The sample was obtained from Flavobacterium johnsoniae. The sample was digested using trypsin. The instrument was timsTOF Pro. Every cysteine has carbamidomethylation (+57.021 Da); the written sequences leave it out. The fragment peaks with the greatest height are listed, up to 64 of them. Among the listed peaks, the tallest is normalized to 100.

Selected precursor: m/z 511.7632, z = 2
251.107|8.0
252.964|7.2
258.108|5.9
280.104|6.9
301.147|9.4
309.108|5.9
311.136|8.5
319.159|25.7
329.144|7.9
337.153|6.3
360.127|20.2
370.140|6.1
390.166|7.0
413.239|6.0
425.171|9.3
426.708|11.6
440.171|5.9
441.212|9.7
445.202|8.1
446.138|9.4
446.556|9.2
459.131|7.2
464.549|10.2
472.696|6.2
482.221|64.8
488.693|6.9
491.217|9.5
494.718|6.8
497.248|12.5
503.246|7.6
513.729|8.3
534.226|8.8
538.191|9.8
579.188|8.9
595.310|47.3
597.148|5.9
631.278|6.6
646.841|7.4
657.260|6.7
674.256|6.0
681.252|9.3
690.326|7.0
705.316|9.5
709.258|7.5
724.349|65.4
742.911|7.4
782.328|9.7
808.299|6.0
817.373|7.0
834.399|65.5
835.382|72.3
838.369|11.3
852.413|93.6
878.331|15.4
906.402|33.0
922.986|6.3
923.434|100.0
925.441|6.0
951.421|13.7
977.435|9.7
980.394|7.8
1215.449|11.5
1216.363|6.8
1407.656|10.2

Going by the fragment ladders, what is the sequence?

The 2+ precursor at m/z 511.7632 corresponds to a neutral mass of 1021.512 Da.

y ladder from the C-terminus, baseline water + proton = 19.018:
y 319.159: +300.141 = possibly H + Y, or N + W (order not shown)
y 482.221: +163.062 = Y
y 595.310: +113.089 = L/I
y 724.349: +129.039 = E
y 852.413: +128.064 = Q
y 923.434: +71.021 = A
Last y ion to whole peptide (MH+): 99.09 = V

These steps get as far as VAQELY[300.141 Da], leaving the gaps open. Mass does not tell L from I, so L stands for either.

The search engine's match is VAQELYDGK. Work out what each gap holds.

- DGK: calculated 300.143, observed 300.141
Total: 1021.508 Da calculated, 1021.512 Da from the precursor.

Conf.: 99%
Labelled peaks: 319.159 -> y3 | 482.221 -> y4 | 595.310 -> y5 | 724.349 -> y6 | 852.413 -> y7 | 426.708 -> y7++ | 923.434 -> y8 | 301.147 -> y3-H2O | 834.399 -> y7-H2O | 835.382 -> y7-NH3 | 503.246 -> prec-NH3++ | 258.108 -> internal QE | 311.136 -> internal AQE-H2O | 329.144 -> internal AQE